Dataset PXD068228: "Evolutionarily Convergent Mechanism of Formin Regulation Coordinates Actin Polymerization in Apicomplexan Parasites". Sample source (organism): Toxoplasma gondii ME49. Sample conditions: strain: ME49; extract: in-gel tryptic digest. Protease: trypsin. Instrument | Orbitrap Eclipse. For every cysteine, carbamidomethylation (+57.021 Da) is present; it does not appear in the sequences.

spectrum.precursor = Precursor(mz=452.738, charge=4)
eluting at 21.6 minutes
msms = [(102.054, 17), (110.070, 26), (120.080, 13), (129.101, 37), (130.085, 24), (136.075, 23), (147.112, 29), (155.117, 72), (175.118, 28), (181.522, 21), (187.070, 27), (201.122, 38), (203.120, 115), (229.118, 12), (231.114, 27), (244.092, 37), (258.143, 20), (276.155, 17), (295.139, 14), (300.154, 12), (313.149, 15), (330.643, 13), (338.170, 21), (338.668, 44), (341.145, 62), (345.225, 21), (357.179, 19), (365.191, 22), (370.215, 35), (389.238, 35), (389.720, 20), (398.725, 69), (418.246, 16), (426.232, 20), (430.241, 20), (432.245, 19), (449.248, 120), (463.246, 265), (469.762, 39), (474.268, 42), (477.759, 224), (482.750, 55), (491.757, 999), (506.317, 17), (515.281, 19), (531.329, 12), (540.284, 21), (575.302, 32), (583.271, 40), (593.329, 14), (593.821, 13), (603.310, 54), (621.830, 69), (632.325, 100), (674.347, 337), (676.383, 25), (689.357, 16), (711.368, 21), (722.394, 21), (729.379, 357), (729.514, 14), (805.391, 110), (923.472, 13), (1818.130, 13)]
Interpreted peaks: {"b9(2+)": 491.757, "y7": 729.379, "b8(2+)": 463.246, "y6": 632.325, "b7(2+)": 398.725, "GEGP internal": 341.145, "b9-H2O(2+)": 482.750, "precursor(3+)": 603.310, "PGGELE internal": 583.271, "LS internal": 201.122, "GEG internal": 244.092, "y1-H2O": 129.101, "b6(2+)": 370.215, "y3": 389.238, "y5": 575.302, "y1": 147.112, "b4(3+)": 175.118, "EG internal": 187.070, "y1-NH3": 130.085, "y7(2+)": 365.191, "b6-NH3": 722.394, "b10(2+)": 540.284, "y7-H2O": 711.368, "b7-H2O(2+)": 389.720, "y2-H2O": 258.143, "GGEL internal": 357.179, "b4-NH3": 506.317, "imm. E": 102.054, "y2": 276.155, "GEL internal": 300.154}
ID: RRPLSEGEGPPGGELEK (prob. 99%)
Modifications: none; Elemental formula: C76H126N24O27; Monoisotopic mass: 1806.9224 Da; Share of listed intensity explained: 61%